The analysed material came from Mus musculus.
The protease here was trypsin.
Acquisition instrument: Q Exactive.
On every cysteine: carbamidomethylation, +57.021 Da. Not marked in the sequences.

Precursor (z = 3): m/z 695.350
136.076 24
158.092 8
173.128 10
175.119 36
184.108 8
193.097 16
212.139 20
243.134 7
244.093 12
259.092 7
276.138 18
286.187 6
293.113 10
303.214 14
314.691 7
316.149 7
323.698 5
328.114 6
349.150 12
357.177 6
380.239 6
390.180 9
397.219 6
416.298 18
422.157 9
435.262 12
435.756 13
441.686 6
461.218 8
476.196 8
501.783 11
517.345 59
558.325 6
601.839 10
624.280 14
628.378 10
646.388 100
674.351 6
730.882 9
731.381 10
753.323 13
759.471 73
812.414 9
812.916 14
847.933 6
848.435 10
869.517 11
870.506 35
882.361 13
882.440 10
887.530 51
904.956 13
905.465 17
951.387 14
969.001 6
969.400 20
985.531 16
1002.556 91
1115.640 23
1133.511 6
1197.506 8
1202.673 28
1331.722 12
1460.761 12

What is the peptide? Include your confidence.
M[Oxidation]KNAYEESLDQLETLKR 99%

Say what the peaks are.
136.076: imm Y; 158.092: y1-NH3; 175.119: y1; 212.139: b2-CH4SO; 243.134: LE internal; 244.093: DQ internal; 259.092: EE internal; 276.138: b2; 286.187: y2-NH3; 293.113: YE internal; 303.214: y2; 314.691: y5-H2O++; 316.149: SLD internal; 323.698: y5++; 349.150: NAY internal; 357.177: LDQ internal; 380.239: y6++; 390.180: b3; 397.219: b4-CH4SO; 416.298: y3; 422.157: YEE internal; 435.262: y7-H2O++; 435.756: y7-NH3++; 441.686: b7++; 461.218: b4; 476.196: b8-H2O++; 501.783: y8++; 517.345: y4; 558.325: y9++; 601.839: y10++; 624.280: b5; 628.378: y5-H2O; 646.388: y5; 730.882: y12++; 731.381: y12++ 13C; 753.323: b6; 759.471: y6; 812.414: y13++; 812.916: y13++ 13C; 847.933: y14++; 848.435: y14++ 13C; 869.517: y7-H2O; 870.506: y7-NH3; 882.361: b7; 887.530: y7; 904.956: y15++; 905.465: y15++ 13C; 951.387: b8-H2O; 969.001: y16++; 969.400: b8; 985.531: y8-NH3; 1002.556: y8; 1115.640: y9; 1133.511: b10-CH4SO; 1197.506: b10; 1202.673: y10; 1331.722: y11; 1460.761: y12